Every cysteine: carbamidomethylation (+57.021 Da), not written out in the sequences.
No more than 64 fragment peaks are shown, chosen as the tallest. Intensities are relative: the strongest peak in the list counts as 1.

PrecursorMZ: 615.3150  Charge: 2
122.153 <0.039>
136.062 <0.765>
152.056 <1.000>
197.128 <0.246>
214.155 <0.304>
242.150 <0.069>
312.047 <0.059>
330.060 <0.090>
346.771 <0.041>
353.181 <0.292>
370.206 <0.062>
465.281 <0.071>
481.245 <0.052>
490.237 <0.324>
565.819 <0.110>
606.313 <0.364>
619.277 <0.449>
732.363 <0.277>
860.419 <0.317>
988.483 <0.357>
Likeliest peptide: QIQQLESNNR
How sure: near certain, 99%
Mods: none
Calculated monoisotopic mass: 1228.6160 Da
Share of listed intensity explained: 54%
Backbone bonds with an ion: 5 of 9
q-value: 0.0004
Source protein: Rho-associated protein kinase 2 (ROCK2, O75116)
Residues: 591-600
Taxon: Homo sapiens
Residues the ladder does not order: Q1-I2, S7-R10
Fragment matches: 619.28 = y5, 606.31 = p-H2O++, 988.48 = y8, 490.24 = y4, 860.42 = y7, 214.16 = a2, 353.18 = b3-NH3, 732.36 = y6, 242.15 = b2, 370.21 = b3, 481.25 = b4-NH3

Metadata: Source species: Homo sapiens. Recorded for this sample: material: cancer cell line. Peptides were produced with trypsin as the protease. Instrument of acquisition: Q Exactive Plus.